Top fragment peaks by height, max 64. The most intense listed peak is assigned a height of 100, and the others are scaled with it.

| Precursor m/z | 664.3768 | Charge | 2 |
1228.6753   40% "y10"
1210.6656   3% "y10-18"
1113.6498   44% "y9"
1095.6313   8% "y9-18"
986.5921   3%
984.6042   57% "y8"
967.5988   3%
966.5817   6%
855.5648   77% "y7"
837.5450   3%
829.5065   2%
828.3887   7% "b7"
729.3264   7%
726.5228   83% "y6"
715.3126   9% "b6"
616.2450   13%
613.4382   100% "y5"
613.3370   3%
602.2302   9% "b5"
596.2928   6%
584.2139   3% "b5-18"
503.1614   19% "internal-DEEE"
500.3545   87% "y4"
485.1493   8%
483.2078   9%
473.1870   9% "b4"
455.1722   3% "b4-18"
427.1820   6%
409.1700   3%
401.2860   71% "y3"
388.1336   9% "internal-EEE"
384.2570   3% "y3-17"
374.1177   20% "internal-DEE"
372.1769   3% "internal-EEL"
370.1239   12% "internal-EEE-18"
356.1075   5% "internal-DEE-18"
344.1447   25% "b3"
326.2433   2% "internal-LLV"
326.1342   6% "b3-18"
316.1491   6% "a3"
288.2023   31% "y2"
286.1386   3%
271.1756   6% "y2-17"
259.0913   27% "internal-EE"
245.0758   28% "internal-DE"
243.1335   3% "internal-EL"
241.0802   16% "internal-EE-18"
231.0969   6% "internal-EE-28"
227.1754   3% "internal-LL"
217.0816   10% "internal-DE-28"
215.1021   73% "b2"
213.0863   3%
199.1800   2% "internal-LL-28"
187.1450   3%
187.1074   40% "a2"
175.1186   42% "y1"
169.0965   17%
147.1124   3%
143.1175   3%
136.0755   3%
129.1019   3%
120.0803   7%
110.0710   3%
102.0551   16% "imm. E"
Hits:
  VDEEELLVLIR	99%
Modified residues: none
Monoisotopic mass: 1326.7395 Da
Matched intensity: 89%
Backbone bonds with an ion: 10 of 10
Measured neutral mass: 1326.739 Da

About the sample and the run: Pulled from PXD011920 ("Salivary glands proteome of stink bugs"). Sample conditions: material: salivary glands (mature females); extract: soluble protein, trypsin digest. Digestion: trypsin. The mass spectrometer used for acquisition was Q Exactive Plus.